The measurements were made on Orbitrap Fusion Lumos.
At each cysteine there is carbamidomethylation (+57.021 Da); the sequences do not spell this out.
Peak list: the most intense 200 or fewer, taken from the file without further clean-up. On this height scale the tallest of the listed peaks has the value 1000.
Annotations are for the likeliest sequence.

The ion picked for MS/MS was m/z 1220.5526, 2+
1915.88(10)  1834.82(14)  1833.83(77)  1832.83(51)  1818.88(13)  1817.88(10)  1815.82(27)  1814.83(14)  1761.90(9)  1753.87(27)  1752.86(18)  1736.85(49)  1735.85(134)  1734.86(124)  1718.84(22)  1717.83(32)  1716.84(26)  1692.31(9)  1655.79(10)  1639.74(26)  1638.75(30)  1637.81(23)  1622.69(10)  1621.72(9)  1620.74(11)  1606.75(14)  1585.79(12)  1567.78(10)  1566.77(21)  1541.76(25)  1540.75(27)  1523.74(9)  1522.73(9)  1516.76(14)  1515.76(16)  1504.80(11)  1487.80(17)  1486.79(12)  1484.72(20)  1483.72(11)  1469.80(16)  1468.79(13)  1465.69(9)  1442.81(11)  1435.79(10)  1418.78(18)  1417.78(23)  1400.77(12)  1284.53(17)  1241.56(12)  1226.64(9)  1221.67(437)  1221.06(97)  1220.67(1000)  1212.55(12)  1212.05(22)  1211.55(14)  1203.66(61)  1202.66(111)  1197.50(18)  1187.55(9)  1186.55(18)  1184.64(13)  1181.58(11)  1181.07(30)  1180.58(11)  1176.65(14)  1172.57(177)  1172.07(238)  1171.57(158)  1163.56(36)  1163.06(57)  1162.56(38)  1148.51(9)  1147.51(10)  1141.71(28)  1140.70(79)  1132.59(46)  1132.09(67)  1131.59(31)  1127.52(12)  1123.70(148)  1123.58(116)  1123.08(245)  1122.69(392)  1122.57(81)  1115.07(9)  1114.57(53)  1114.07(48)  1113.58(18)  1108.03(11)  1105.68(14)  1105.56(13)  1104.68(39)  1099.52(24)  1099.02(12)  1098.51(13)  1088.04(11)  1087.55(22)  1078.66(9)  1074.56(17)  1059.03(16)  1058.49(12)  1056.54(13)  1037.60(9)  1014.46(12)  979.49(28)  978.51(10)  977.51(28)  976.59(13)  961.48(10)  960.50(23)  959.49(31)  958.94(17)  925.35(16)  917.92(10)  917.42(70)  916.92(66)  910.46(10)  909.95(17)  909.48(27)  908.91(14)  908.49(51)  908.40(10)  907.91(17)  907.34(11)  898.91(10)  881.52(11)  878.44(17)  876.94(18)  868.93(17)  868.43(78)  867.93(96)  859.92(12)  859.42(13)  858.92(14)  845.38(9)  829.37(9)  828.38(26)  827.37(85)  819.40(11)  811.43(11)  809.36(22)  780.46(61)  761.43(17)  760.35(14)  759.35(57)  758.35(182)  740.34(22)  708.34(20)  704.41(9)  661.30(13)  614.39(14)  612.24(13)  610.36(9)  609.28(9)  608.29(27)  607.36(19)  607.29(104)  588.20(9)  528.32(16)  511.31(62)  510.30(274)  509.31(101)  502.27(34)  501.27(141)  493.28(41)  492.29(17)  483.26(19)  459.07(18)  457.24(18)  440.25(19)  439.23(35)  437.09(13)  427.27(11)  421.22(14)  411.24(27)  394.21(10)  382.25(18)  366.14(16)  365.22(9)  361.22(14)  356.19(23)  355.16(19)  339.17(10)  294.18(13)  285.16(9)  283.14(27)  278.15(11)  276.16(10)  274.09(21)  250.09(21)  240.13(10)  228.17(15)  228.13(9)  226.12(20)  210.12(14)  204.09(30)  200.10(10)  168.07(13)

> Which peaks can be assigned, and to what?
276.16 → y2 +EK
501.27 → y4 +PQ
661.30 → y5 +C
758.35 → y6 +P
925.35 → y7 +S(+79.97)
1197.50 → y10 +GSK
1284.53 → y11 +S
1832.83 → y17
916.92 → y17^2+
228.17 → b2 +VK
427.27 → b4 +AQ
1515.76 → b15
1147.51 → b21^2+
483.26 → y4-18
740.34 → y6-18
827.37 → y7-98
907.34 → y7-18
1099.52 → y10-98
1186.55 → y11-98
1483.72 → y14-98
1540.75 → y15-98
1637.81 → y16-98
819.40 → y16-98^2+
1734.86 → y17-98
1814.83 → y17-18
867.93 → y17-98^2+
907.91 → y17-18^2+
1915.88 → y18-98
510.30 → b5-98
607.36 → b6-98
704.41 → b7-98
761.43 → b8-98
1202.66 → b13-98
1417.78 → b15-98
1098.51 → b21-98^2+
1171.57 → parent-98^2+
1211.55 → parent-18^2+
1212.05 → parent-17^2+
200.10 → internal AQ
226.12 → internal PQ
339.17 → internal PGPS
355.16 → internal PQE
612.24 → internal PCPQE
502.27 → y4 isotope
511.31 → b5-98 isotope
759.35 → y6 isotope
760.35 → y6 2nd isotope
828.38 → y7-98 isotope
829.37 → y7-98 2nd isotope
868.43 → y17-98^2+ isotope
868.93 → y17-98^2+ 2nd isotope
917.42 → y17^2+ isotope
917.92 → y17^2+ 2nd isotope
1099.02 → b21-98^2+ isotope
1172.07 → parent-98^2+ isotope
1172.57 → parent-98^2+ 2nd isotope
1187.55 → y11-98 isotope
1203.66 → b13-98 isotope
1212.55 → parent-17^2+ isotope
1418.78 → b15-98 isotope
1516.76 → b15 isotope
1541.76 → y15-98 isotope
1735.85 → y17-98 isotope
1736.85 → y17-98 2nd isotope
1815.82 → y17-18 isotope
1833.83 → y17 isotope
1834.82 → y17 2nd isotope

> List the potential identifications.
VKAQT(+79.97)PPGPSLSGSKS(+79.97)PCPQEK - firm, 99%

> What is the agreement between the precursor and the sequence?
Theory gives m/z 1220.5526; the error is then 0.0 ppm.